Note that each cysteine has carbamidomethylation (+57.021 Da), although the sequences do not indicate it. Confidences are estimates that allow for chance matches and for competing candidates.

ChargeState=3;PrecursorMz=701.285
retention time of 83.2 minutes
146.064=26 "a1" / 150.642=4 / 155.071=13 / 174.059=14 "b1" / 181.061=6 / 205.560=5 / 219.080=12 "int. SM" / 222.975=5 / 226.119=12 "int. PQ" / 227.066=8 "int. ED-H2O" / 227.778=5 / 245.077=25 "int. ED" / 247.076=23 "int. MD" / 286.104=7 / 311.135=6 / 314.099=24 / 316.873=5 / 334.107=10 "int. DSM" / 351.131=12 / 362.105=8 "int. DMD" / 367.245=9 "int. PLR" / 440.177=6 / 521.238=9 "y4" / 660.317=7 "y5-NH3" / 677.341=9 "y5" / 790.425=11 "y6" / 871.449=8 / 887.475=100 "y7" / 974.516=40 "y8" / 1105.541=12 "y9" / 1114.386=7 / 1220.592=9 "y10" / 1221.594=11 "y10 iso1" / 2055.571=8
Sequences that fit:
1. [+42.0106]-MEDSMDMDMSPLRPQNY, probability 99%
PTMs: acetylation on the N-terminus
Formula: C85H132N22O32S4
Matched intensity: 75%
Protein's organism: Homo sapiens
Residues whose order the peaks leave open: E2-M7, P14-Y17

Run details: This sample is of Homo sapiens origin. How were the ions fragmented? By HCD.